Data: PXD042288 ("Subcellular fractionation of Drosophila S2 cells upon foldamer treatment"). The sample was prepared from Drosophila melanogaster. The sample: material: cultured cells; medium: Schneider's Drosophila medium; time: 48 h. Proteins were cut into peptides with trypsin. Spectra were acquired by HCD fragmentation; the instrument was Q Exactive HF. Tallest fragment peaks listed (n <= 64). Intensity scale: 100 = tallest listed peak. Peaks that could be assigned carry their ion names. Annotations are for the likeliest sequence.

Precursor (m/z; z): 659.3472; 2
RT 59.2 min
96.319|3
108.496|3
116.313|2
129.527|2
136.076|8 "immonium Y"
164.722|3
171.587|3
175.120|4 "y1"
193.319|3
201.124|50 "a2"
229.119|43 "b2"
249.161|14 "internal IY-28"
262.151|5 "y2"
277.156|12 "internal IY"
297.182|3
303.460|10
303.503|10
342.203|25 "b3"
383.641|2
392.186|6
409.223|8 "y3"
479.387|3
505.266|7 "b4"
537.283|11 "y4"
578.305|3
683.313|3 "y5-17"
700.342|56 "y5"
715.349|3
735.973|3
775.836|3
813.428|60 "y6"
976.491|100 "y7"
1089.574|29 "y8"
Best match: DIIYLYQFSR
How sure: 0.99
Modified residues: none
Chemical formula: C63H92N14O17
Precursor mass error: +2.5 ppm
Protein: Failed axon connections (fax, Q95RI5)
Organism: Drosophila melanogaster
Precursor neutral mass: 1316.680 Da
Order not fixed by the main ion series: D1-I2